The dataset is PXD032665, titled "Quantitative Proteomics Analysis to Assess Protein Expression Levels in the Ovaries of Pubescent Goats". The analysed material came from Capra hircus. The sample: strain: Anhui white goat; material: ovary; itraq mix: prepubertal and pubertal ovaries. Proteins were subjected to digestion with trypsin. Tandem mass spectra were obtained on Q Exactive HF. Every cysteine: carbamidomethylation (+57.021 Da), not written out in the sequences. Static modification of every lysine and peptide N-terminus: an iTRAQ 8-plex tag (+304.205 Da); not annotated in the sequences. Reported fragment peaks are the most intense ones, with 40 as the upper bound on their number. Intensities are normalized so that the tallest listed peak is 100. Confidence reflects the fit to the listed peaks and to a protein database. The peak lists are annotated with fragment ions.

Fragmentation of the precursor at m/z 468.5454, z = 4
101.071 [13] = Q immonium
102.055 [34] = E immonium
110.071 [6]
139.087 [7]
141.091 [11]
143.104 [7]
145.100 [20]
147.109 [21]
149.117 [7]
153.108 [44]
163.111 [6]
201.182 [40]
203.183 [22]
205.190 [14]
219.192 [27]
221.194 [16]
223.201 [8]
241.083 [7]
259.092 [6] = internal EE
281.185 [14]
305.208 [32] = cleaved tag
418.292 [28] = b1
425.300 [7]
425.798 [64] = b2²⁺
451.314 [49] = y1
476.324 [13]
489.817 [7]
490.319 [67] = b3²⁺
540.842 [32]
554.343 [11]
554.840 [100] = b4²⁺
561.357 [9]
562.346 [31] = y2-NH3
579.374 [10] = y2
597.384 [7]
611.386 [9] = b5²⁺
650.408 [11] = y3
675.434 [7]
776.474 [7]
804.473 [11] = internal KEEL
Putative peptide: LKEELAQK, probability 99%
Mods: only the fixed ones
Calculated mass: 1870.1656 Da
Error: -7.0 ppm
Cleavages seen: 7 of 7
Neutral mass: 1870.152 Da
Order not shown by the fragments: none